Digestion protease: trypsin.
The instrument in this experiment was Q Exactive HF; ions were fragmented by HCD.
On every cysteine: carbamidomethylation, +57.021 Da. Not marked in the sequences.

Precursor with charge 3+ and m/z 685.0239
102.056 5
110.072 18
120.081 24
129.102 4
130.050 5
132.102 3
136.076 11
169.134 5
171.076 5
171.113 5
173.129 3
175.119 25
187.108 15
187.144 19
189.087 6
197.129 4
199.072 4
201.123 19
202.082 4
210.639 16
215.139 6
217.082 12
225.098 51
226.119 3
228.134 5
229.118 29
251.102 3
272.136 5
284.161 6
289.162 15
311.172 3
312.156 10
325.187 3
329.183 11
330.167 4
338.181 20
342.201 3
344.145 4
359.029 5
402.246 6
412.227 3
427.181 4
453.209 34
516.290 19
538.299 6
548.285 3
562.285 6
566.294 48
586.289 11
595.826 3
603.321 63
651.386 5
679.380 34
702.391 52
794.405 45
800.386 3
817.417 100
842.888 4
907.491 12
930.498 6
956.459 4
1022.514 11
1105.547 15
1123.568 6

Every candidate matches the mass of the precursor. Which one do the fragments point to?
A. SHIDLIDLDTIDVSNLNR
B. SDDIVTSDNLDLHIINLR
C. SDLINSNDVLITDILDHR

A; SHIDLIDLDTIDVSNLNR.

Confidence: 0.99
Fragment matches: 110.072 (imm(H)); 175.119 (y1+); 187.108 (int. VS); 187.144 (int. TI-CO); 189.087 (int. DT-CO); 197.129 (int. TI-H2O); 199.072 (int. DT-H2O); 201.123 (int. ID-CO); 202.082 (int. SN); 215.139 (int. TI); 217.082 (int. DT); 225.098 (b2+); 228.134 (int. NL); 229.118 (int. ID); 272.136 (y2-NH3+); 289.162 (y2+); 312.156 (int. LDT-H2O); 330.167 (int. LDT); 338.181 (b3+); 342.201 (int. IDL); 344.145 (int. DLD); 402.246 (y3+); 453.209 (b4+); 516.290 (y4+); 538.299 (a5+); 548.285 (b5-H2O+); 562.285 (b10++); 566.294 (b5+); 586.289 (y5-NH3+); 603.321 (y5+); 651.386 (a6+); 679.380 (b6+); 702.391 (y6+); 794.405 (b7+); 800.386 (y7-NH3+); 817.417 (y7+); 907.491 (b8+); 930.498 (y8+); 1022.514 (b9+); 1105.547 (b10-H2O+); 1123.568 (b10+)